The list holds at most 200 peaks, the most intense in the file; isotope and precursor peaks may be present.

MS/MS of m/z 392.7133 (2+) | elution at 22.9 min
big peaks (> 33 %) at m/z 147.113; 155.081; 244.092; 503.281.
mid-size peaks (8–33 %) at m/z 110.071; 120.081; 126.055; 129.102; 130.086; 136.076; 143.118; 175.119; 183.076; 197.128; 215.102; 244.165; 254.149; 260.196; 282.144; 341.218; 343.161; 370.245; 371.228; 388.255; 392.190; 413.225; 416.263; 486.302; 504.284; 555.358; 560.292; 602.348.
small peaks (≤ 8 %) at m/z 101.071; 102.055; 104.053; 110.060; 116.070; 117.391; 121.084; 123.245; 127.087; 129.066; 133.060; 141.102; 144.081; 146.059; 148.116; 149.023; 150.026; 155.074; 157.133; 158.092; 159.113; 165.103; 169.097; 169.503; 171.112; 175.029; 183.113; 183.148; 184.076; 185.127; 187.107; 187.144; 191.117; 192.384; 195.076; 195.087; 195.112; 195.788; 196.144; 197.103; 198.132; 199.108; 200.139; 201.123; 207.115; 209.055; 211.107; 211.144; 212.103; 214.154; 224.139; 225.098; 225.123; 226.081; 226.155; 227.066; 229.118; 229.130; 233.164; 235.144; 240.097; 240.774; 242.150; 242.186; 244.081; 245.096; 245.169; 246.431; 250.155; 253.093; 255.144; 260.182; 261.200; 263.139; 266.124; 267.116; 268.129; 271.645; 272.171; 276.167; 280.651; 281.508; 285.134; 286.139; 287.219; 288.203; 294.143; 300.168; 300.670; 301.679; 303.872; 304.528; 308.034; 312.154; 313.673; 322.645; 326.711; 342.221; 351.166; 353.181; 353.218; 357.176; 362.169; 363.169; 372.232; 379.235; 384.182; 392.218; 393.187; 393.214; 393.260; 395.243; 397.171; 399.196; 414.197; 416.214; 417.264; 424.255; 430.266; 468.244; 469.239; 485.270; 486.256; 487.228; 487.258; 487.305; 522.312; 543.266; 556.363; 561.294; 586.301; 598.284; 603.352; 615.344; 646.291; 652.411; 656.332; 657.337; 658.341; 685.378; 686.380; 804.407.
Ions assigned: 503.281 -> y4+, 147.113 -> y1+, 155.081 -> a2+, 260.196 -> y2+, 130.086 -> y1-NH3+, 129.102 -> y1-H2O+, 371.228 -> y3-NH3+, 602.348 -> y5+, 183.076 -> b2+, 343.161 -> int VDQ, 254.149 -> a3+, 370.245 -> y3-H2O+, 388.255 -> y3+, 504.284 -> y4+ iso1, 282.144 -> b3+, 486.256 -> y4-NH3+, 101.071 -> immonium Q, 357.176 -> int DQI, 485.270 -> y4-H2O+, 603.352 -> y5+ iso1, 397.171 -> b4+, 301.679 -> y5++, 242.186 -> y2-H2O+, 414.197 -> int AVDQ, 372.232 -> y3-NH3+ iso1, 487.258 -> y4-NH3+ iso1, 261.200 -> y2+ iso1, 148.116 -> y1+ iso1, 286.139 -> int AVD
Candidate sequences:
  [-17.0265]-QAVDQIK (0.99)
Modifications: cyclisation to pyroglutamate on the N-terminus
Formula: C34H57N9O12
Calculated monoisotopic mass: 783.4127 Da
Explained intensity: 42%
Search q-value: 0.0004
Residues the ladder does not order: Q1-A2

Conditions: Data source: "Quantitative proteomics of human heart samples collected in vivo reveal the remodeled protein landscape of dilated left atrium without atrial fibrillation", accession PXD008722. Sample from Homo sapiens. Digestion: trypsin. The instrument was Q Exactive, and the fragmentation method was HCD.